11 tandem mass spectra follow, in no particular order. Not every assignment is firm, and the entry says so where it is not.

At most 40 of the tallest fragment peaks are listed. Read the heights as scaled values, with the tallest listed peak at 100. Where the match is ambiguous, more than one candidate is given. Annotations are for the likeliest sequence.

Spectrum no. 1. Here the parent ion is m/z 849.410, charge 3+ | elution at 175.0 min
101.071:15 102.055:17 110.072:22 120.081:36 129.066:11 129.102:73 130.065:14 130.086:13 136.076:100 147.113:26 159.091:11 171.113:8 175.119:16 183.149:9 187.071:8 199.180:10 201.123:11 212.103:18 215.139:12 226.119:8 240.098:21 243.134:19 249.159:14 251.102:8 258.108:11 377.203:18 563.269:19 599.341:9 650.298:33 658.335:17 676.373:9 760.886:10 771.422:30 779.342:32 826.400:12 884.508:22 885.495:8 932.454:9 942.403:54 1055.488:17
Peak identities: 147.113: y1, 377.203: y3, 563.269: y5, 650.298: y6, 779.342: y7, 942.403: y8, 1055.488: y9, 658.335: b6, 771.422: b7, 884.508: b8, 129.102: y1-H2O, 130.086: y1-NH3, 187.071: AD internal, 215.139: EI-CO internal, 240.098: EQ-H2O internal, 243.134: EI internal, 258.108: EQ internal, 101.071: imm(Q), 102.055: imm(E), 136.076: imm(Y)
Putative peptide: TAKVEEILEQADYLYESGETEK with an M+1 precursor
Estimated confidence: highly likely, 85%
Competing matches: TAKVEEILEQ[Deamidated]ADYLYESGETEK (less likely, 5%)
Deamidation and a 13C precursor both add about 1 Da.
Bond coverage: 10 of 21; Order taken from the database: T1-E6, E9-Y13, G18-E19, T20-E21

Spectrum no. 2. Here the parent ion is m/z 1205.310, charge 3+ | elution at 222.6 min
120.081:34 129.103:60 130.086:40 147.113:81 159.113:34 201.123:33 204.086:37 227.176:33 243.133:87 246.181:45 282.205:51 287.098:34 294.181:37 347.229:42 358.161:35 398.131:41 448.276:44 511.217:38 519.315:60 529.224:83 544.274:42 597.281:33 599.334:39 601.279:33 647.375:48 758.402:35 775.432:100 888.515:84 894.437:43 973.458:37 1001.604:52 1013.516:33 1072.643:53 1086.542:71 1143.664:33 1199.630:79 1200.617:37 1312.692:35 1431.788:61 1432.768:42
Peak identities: 147.113: y1, 246.181: y2, 347.229: y3, 448.276: y4, 519.315: y5, 647.375: y6, 775.432: y7, 888.515: y8, 1001.604: y9, 1072.643: y10, 1143.664: y11, 1431.788: y14, 973.458: b9, 1086.542: b10, 1199.630: b11, 129.103: y1-H2O, 130.086: y1-NH3, 758.402: y7-NH3, 159.113: a2, 201.123: TV internal, 227.176: LI internal, 243.133: EL internal, 287.098: GND internal, 358.161: DEL internal
Putative peptide: SVSQAQKDELILEGNDIELVSNSAALIQQATTVK with an M+1 precursor
Estimated confidence: highly likely, 85%
Bond coverage: 15 of 33; Order taken from the database: S1-E9, L12-V20, S21-S23

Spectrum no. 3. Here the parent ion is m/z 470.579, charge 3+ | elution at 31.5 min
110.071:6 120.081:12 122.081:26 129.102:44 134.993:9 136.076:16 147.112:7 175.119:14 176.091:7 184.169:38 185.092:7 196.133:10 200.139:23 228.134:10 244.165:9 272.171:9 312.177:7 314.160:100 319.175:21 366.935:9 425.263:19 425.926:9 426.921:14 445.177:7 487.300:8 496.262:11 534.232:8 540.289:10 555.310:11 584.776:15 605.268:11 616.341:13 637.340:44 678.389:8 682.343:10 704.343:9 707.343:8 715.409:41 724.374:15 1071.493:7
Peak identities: 175.119: y1, 312.177: y2, 425.263: y3, 540.289: y4, 637.340: y5, 319.175: y5++, 724.374: y6, 1071.493: y9, 584.776: y10++, 555.310: b5, 707.343: y6-NH3, 445.177: PSEM internal, 110.071: imm(H)
Putative peptide: KLPSEMSPDLHR
Estimated confidence: almost certain, 99%
Bond coverage: 9 of 11; Order taken from the database: K1-L2, S4-E5

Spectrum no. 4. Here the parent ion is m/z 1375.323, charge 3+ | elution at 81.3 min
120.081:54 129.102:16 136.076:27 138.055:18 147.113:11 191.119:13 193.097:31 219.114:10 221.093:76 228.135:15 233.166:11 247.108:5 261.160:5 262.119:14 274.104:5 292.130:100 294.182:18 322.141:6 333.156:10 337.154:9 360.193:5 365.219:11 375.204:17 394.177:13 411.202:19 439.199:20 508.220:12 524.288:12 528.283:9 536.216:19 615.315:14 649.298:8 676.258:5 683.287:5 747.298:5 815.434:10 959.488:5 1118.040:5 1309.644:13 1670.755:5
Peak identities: 147.113: y1, 294.182: y2, 365.219: y3, 528.283: y4, 615.315: y5, 815.434: y7, 221.093: b2, 292.130: b3, 439.199: b4, 129.102: y1-H2O, 649.298: b6-NH3, 193.097: a2, 411.202: a4, 191.119: AF-CO internal, 219.114: AF internal, 228.135: IN internal, 233.166: FI-CO internal, 261.160: FI internal, 262.119: NF internal, 274.104: DAS internal, 322.141: SYA internal, 333.156: NFA internal, 375.204: FIN internal, 120.081: imm(F), 136.076: imm(Y)
Putative peptide: GYAFINFASFDASDAAIEAMNGQYLC[Carbamidomethyl]NRPITVSYAFK with an M+1 precursor
Estimated confidence: less likely, 35%
Competing matches: GYAFINFASFDASDAAIEAMNGQYLC[Carbamidomethyl]N[Deamidated]RPITVSYAFK (less likely, 20%); GYAFINFASFDASDAAIEAMN[Deamidated]GQYLC[Carbamidomethyl]NRPITVSYAFK (less likely, 20%); GYAFINFASFDASDAAIEAMNGQ[Deamidated]YLC[Carbamidomethyl]NRPITVSYAFK (less likely, 15%)

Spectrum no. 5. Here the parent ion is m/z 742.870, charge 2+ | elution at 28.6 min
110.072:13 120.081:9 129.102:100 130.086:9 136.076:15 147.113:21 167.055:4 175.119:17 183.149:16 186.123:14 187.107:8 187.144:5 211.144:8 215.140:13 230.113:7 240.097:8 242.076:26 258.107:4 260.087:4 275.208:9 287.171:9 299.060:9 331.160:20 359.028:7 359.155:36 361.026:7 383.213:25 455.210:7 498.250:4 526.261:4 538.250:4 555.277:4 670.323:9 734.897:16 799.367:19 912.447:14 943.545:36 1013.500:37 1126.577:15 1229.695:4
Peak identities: 175.119: y1, 383.213: y3, 670.323: y6, 799.367: y7, 912.447: y8, 1013.500: y9, 1126.577: y10, 260.087: b2, 359.155: b3, 242.076: b2-H2O, 555.277: b5-H2O, 331.160: a3, 187.144: IT-CO internal, 215.140: IT internal, 110.072: imm(H)
Putative peptide: [Carbamyl]-TDVITIETADHAR
Estimated confidence: almost certain, 99%
Bond coverage: 8 of 12; Order taken from the database: T1-D2, T8-D10, H11-A12

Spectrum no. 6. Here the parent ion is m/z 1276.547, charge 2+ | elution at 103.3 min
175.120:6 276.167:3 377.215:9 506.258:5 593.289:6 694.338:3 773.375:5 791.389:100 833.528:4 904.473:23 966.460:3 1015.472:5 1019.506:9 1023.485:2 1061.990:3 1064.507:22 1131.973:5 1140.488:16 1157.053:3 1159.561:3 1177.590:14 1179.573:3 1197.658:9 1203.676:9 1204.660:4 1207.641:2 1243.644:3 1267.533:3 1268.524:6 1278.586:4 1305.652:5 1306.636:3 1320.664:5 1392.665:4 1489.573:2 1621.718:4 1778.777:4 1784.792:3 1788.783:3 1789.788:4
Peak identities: 175.120: y1, 276.167: y2, 377.215: y3, 506.258: y4, 593.289: y5, 694.338: y6, 791.389: y7, 904.473: y8, 1064.507: y9, 1177.590: y10, 1305.652: y11, 773.375: y7-H2O, 1267.533: prec-H2O++
Putative peptide: [Acetyl]-NPC[Carbamidomethyl]SVNNGDC[Carbamidomethyl]SQLC[Carbamidomethyl]LPTSETTR
Estimated confidence: almost certain, 99%
Bond coverage: 11 of 21; Order taken from the database: N1-S11

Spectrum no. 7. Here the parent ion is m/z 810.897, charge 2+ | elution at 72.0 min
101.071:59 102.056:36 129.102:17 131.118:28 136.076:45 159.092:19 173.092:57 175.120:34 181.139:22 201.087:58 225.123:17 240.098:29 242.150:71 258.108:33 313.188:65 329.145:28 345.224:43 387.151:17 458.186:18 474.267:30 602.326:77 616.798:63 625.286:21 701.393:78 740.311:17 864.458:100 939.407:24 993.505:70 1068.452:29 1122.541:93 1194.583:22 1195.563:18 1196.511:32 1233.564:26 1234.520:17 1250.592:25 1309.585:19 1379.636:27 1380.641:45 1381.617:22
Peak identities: 175.120: y1, 345.224: y3, 474.267: y4, 602.326: y5, 701.393: y6, 864.458: y7, 993.505: y8, 1122.541: y9, 1250.592: y10, 1379.636: y11, 242.150: b2, 1233.564: y10-NH3, 616.798: y10-H2O++, 225.123: b2-NH3, 740.311: b6-NH3, 173.092: AE-CO internal, 201.087: AE internal, 240.098: EQ-H2O internal, 258.108: EQ internal, 329.145: AEQ internal, 387.151: EQE internal, 458.186: AEQE internal, 101.071: imm(Q), 102.056: imm(E), 136.076: imm(Y), 1380.641: y11 13C
Putative peptide: [Acetyl]-KAEQEEYVQEGIR
Estimated confidence: almost certain, 99%
Bond coverage: 10 of 12; Order taken from the database: K1-A2, G11-I12

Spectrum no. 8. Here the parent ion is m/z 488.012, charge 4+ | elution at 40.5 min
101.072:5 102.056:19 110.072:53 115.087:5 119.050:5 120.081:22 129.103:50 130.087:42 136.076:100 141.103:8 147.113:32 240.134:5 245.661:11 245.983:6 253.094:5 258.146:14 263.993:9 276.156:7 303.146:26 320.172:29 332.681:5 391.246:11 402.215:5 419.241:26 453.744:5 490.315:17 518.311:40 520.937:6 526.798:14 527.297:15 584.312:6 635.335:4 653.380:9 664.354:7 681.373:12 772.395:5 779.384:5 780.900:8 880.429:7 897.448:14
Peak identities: 147.113: y1, 276.156: y2, 526.798: y8++, 584.312: y9++, 320.172: b2, 419.241: b3, 518.311: b4, 681.373: b5, 897.448: b7, 780.900: b12++, 520.937: b12+++, 129.103: y1-H2O, 130.087: y1-NH3, 258.146: y2-H2O, 303.146: b2-NH3, 402.215: b3-NH3, 332.681: b5-NH3++, 880.429: b7-NH3, 772.395: b12-NH3++, 391.246: a3, 490.315: a4, 653.380: a5, 253.094: DH internal, 527.297: QRLE internal, 101.072: imm(Q), 102.056: imm(E), 110.072: imm(H), 136.076: imm(Y)
Putative peptide: YRVVYTDHQRLELEK
Estimated confidence: almost certain, 99%
Bond coverage: 9 of 14; Order taken from the database: Y1-R2, H8-E12

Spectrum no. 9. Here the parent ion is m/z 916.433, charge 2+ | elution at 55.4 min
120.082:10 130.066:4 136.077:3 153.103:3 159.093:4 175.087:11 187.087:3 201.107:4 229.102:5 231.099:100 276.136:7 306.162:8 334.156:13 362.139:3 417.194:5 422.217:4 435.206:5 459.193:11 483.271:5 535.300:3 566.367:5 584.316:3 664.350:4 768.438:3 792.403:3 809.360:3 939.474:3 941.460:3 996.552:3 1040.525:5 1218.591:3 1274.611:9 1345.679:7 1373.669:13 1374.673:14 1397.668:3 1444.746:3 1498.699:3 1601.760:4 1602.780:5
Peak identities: 231.099: y2, 362.139: y3, 459.193: y4, 809.360: y8, 1397.668: y13, 1498.699: y14, 334.156: b2, 435.206: b3, 1274.611: b11, 1373.669: b12, 1601.760: b14, 417.194: b3-H2O, 306.162: a2, 1345.679: a12, 201.107: PM-CO internal, 229.102: PM internal, 276.136: FQ internal, 120.082: imm(F), 159.093: imm(W), 1374.673: b12 13C
Putative peptide: FWTFQELAGHGVPMPD
Estimated confidence: highly likely, 90%
Bond coverage: 7 of 15; Order taken from the database: F1-W2, F4-A8, G9-G11, P15-D16

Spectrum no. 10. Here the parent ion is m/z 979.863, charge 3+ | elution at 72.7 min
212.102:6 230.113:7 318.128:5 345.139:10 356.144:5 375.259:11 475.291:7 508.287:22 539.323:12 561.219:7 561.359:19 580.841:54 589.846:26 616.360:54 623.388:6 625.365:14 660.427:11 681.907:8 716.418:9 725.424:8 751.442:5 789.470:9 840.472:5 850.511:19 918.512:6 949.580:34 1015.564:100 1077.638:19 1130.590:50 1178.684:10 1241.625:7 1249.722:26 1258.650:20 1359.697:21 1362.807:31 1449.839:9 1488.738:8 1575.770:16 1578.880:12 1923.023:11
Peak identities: 616.360: y11++, 1923.023: y17
Putative peptide: IIADDMISRYALSEKSQVELSTQVIK
Estimated confidence: about even, 60%

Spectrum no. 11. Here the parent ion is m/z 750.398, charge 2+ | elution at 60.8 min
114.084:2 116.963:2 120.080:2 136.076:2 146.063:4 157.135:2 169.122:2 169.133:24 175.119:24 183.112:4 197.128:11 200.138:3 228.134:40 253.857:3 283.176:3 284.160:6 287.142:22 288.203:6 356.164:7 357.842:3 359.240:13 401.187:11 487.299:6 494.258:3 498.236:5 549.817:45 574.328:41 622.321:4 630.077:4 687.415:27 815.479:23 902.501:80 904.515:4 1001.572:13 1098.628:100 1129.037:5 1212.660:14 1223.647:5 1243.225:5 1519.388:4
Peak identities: 175.119: y1, 288.203: y2, 359.240: y3, 487.299: y4, 574.328: y5, 687.415: y6, 815.479: y7, 902.501: y8, 1001.572: y9, 1098.628: y10, 549.817: y10++, 1212.660: y11, 169.133: PV-CO internal, 197.128: PV internal, 200.138: LN-CO internal, 228.134: LN internal, 284.160: PVS internal
Putative peptide: [Carbamyl]-MLNPVSQLSQAIR
Estimated confidence: highly likely, 90%
Bond coverage: 11 of 12; Order taken from the database: M1-L2

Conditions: Sample source (organism): Homo sapiens. Dissociation method: HCD.